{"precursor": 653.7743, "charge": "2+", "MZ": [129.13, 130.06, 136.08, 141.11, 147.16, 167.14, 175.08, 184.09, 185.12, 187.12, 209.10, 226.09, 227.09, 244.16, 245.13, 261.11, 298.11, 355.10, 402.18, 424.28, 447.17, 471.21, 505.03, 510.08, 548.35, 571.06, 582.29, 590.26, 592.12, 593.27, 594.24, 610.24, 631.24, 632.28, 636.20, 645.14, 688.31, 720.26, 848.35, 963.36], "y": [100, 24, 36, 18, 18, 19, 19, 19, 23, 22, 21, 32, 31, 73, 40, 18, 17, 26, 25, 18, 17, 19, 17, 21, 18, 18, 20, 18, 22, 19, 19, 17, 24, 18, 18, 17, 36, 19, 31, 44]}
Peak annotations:
y1-H2O	129.13
y2	244.16
y8	963.36
y6	688.31
y2-H2O	226.09
y7	848.35
y3-NH3	355.10
y5	631.24
y4	471.21
y1	147.16
Hits:
1) EDVDC[Carbamidomethyl]GC[Carbamidomethyl]VQPK - 0.99
Mods: carbamidomethylation on C5 and carbamidomethylation on C7
Monoisotopic mass: 1305.5329 Da
Error: +0.8 ppm
Backbone bonds with an ion: 7 of 10
Precursor neutral mass: 1305.534 Da
Order taken from the database: E1-V3, V8-Q9

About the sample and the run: Species sampled: Plasmodium berghei anka. Sample conditions: strain: ANKA; extract: anti-HA co-immunoprecipitation. Expect fragment mass errors of up to 0.5 m/z.